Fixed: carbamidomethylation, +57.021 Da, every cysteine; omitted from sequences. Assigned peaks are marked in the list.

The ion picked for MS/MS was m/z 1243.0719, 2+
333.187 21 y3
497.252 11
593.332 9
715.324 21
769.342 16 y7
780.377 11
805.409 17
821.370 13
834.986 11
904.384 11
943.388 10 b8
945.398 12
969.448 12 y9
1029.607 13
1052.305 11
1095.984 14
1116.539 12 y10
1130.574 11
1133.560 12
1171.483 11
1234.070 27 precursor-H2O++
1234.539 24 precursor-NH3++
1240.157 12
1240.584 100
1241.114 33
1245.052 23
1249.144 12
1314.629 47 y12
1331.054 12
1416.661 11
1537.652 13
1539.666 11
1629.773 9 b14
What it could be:
- QVDQVEEDDIPTFLSDTGYASR, probability 0.90
Modified residues: none; Formula: C106H161N27O42; Calculated mass: 2484.1292 Da; Error: +0.0 ppm; Intensity explained: 30%; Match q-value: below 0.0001; Observed mass: 2484.129 Da

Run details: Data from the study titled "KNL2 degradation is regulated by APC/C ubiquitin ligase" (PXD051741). The analysed material came from Arabidopsis thaliana. The study asks how the kinetochore protein KNL2 is degraded in Arabidopsis and tests the role of the APC/C ubiquitin ligase. Tagged KNL2 was affinity-purified from Arabidopsis suspension cells, and the co-purified proteins were identified by gel-based LC-MS/MS to find interaction partners, including ubiquitin-pathway proteins. Conditions of this sample: extract: IgG bead affinity purification, in-gel tryptic digest. Cleavage enzyme: trypsin. Instrument of acquisition: maXis.